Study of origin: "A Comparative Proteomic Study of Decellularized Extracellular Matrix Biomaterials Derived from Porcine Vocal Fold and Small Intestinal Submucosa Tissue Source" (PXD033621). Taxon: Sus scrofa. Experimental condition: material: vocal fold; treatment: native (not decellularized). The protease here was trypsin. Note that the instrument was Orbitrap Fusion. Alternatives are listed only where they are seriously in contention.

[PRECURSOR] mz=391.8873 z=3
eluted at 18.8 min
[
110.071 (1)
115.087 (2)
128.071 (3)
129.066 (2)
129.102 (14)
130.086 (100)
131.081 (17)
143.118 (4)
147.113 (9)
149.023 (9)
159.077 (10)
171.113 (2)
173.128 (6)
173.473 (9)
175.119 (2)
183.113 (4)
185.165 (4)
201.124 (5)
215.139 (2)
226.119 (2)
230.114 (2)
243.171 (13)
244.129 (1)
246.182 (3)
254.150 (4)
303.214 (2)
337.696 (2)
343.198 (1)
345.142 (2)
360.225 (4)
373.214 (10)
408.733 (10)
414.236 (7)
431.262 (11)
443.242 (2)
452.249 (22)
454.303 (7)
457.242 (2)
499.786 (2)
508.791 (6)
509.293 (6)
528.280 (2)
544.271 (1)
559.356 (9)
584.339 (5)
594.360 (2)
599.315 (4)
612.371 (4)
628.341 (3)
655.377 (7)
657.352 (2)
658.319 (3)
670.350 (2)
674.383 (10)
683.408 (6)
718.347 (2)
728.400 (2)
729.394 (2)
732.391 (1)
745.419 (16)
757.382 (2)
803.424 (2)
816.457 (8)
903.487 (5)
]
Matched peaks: no ion series assigned
Call: none found
Neutral mass: 1172.640 Da